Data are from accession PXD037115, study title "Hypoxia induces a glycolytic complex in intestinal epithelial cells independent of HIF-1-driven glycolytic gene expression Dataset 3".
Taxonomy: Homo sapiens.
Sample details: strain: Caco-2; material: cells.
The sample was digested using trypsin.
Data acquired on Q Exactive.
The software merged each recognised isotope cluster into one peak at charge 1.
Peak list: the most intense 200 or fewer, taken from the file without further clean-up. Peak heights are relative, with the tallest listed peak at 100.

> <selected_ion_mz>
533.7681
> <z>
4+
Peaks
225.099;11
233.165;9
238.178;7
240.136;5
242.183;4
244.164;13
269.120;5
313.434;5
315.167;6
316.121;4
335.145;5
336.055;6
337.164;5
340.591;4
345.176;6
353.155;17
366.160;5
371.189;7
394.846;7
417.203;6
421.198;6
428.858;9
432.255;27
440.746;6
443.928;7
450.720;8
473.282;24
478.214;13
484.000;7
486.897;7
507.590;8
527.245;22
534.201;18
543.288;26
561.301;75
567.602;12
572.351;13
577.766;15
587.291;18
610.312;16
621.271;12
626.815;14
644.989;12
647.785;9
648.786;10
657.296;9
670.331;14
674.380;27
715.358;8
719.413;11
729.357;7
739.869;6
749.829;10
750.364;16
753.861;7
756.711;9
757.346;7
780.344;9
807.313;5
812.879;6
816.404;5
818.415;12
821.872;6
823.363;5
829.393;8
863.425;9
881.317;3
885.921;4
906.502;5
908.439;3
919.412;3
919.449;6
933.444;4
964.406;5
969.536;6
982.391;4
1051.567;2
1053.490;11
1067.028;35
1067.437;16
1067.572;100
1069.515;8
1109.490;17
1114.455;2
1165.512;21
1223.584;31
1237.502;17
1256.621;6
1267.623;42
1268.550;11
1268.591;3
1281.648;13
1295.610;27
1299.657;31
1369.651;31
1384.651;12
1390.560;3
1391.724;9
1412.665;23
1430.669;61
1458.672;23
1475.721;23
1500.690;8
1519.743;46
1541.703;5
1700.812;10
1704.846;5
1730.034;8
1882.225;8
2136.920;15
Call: no reliable match
Observed mass: 2131.043 Da